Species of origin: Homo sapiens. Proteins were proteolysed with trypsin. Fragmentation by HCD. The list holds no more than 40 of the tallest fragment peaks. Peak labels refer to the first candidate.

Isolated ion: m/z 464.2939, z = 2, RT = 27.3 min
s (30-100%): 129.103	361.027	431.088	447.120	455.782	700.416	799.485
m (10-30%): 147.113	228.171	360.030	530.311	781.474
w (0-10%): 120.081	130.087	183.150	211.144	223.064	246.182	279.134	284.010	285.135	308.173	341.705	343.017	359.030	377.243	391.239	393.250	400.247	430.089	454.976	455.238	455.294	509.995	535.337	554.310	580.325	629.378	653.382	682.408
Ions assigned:
147.113 → y1
246.182 → y2
393.250 → y3
530.311 → y4
629.378 → y5
700.416 → y6
799.485 → y7
400.247 → y7++
228.171 → b2
535.337 → b5
682.408 → b6
341.705 → b6++
781.474 → b7
391.239 → b7++
129.103 → y1-H2O
130.087 → y1-NH3
211.144 → b2-NH3
455.782 → precursor-NH3++
285.135 → internal-HF
308.173 → internal-AVH
120.081 → imm F
Rank 1: KVAVHFVK, 99%
Chemical formula: C45H74N12O9 | Mass error: +3.3 ppm | Explained intensity: 58% | From protein: Protection of telomeres protein 1 (POT1, Q9NUX5) | Residues: 433-440 | Protein's organism: Homo sapiens | Observed mass: 926.573 Da | Order not shown by the fragments: none